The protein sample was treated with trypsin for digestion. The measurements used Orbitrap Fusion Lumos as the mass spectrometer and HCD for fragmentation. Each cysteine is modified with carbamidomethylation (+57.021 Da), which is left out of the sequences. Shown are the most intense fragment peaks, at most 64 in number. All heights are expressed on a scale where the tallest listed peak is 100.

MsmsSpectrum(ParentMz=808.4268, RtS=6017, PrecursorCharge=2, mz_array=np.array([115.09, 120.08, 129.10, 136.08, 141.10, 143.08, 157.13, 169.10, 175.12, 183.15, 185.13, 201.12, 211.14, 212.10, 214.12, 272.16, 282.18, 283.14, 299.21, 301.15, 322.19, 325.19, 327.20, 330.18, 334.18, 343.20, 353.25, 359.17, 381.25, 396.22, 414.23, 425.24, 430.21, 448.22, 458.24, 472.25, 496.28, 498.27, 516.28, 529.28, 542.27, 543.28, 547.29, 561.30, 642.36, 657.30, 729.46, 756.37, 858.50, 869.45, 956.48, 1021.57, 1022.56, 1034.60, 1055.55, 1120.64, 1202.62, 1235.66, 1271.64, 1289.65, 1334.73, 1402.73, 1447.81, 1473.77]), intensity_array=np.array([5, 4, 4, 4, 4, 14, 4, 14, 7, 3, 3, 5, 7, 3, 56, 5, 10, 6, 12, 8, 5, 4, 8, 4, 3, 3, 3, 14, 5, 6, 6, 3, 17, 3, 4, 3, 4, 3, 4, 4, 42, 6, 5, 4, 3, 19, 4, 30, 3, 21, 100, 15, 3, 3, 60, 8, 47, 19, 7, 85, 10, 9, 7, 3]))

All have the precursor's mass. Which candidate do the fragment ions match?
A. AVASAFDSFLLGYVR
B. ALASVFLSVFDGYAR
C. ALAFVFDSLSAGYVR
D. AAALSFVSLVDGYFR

D
Match counts for b and y ions: 2 for A, 3 for B, 2 for C and 17 for D.

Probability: 99%
Marked peaks: 115.09 = a2; 120.08 = imm(F); 136.08 = imm(Y); 143.08 = b2; 157.13 = internal-AL-CO; 175.12 = y1; 185.13 = internal-AL; 201.12 = internal-LS; 214.12 = b3; 272.16 = internal-ALS; 299.21 = a4; 322.19 = y2; 327.20 = b4; 334.18 = internal-SFV; 343.20 = internal-AALS; 396.22 = b5-H2O; 414.23 = b5; 542.27 = y4; 561.30 = b6; 642.36 = b7-H2O; 657.30 = y5; 756.37 = y6; 869.45 = y7; 956.48 = y8; 1055.55 = y9; 1202.62 = y10; 1271.64 = y11-H2O; 1289.65 = y11; 1402.73 = y12; 1473.77 = y13